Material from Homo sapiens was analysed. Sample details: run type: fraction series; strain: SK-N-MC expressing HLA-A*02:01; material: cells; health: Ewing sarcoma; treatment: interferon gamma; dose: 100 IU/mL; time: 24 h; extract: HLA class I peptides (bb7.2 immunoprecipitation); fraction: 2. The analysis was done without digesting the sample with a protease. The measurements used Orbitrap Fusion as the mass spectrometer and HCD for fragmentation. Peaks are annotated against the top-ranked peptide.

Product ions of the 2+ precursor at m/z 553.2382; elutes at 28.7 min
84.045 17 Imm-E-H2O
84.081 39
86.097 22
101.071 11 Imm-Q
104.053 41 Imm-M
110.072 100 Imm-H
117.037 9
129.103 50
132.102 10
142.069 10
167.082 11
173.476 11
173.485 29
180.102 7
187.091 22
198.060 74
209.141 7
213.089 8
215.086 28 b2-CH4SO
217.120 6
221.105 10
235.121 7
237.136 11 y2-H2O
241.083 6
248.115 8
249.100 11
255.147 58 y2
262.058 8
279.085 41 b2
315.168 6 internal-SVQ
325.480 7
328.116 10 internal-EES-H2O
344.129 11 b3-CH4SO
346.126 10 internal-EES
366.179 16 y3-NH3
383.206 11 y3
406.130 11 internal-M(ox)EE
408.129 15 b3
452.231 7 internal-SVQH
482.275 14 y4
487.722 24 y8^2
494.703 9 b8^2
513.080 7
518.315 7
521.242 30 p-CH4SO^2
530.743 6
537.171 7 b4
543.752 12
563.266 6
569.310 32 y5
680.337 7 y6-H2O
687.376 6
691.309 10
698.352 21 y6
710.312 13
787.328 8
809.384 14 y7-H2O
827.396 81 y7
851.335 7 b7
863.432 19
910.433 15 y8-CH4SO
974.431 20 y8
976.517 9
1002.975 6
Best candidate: MM(ox)EESVQHV 0.98
Molecular formula: C44H72N12O17S2 | Precursor error: +3.5 ppm | Measured neutral mass: 1104.462 Da